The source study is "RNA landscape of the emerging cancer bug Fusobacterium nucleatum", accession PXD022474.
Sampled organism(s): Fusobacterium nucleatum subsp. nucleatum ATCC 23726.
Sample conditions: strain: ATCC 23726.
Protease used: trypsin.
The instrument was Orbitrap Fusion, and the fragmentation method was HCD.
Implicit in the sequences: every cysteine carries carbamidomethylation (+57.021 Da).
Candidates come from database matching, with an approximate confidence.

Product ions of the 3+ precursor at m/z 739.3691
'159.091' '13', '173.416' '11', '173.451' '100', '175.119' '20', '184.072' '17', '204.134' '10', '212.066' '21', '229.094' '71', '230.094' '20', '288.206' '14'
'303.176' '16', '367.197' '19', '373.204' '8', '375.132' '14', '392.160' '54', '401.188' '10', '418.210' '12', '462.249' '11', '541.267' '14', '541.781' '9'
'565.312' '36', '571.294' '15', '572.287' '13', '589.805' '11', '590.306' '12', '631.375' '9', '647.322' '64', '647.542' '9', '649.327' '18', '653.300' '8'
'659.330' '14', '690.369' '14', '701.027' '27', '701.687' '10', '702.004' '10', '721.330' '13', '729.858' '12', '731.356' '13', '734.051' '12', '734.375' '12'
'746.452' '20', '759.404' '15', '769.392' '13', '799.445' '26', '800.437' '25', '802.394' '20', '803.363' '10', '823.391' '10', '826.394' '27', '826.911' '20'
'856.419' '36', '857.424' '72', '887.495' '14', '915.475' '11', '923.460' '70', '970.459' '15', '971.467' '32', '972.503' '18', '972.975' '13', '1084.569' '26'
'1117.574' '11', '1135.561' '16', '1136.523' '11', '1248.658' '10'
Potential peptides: no confident match
Measured neutral mass: 2215.085 Da